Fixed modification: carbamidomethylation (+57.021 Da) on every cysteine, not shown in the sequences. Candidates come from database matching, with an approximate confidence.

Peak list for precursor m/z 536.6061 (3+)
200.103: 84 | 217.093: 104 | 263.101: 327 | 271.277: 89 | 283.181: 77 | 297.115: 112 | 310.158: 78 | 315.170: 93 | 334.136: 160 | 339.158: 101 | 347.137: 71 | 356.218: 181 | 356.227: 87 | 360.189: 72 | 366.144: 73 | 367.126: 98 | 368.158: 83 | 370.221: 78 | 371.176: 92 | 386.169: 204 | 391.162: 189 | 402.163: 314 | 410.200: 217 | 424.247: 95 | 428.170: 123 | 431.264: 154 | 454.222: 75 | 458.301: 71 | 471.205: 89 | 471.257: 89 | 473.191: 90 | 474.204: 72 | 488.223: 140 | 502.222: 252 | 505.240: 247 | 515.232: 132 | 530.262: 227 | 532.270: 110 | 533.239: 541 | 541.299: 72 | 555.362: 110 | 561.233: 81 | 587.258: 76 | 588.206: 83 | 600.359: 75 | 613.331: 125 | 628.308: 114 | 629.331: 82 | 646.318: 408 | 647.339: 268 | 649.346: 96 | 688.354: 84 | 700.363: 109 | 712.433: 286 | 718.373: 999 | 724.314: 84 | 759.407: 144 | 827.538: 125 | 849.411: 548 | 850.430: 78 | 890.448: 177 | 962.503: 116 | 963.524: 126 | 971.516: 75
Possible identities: {"FDAAGAILMASENAVK": "high"}
Modified residues: none
Elemental formula: C70H114N18O23S
Theoretical neutral mass: 1606.8025 Da
Error: -3.7 ppm
Bonds covered: 8 of 15
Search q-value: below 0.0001
Taxon: Caulobacter vibrioides
Neutral mass: 1606.796 Da
Order not fixed by the main ion series: F1-D2, A4-A6, S11-E12, N13-K16
Peak identities:
internal AAG 200.103
b2 263.101
y6-H2O++ 315.170
b3 334.136
internal ASEN 402.163
y4 431.264
a6 505.240
b6-H2O 515.232
b6 533.239
b7-H2O 628.308
y6-H2O 629.331
b7 646.318
y6 647.339
y7-H2O 700.363
y7 718.373
b8 759.407
y8 849.411
b9 890.448
y9 962.503

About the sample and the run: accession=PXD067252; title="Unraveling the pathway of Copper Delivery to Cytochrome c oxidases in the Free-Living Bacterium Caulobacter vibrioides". Derived from Caulobacter vibrioides NA1000. The sample: strain: NA1000; material: whole cells. enzyme=trypsin. The instrument in this experiment was timsTOF Pro.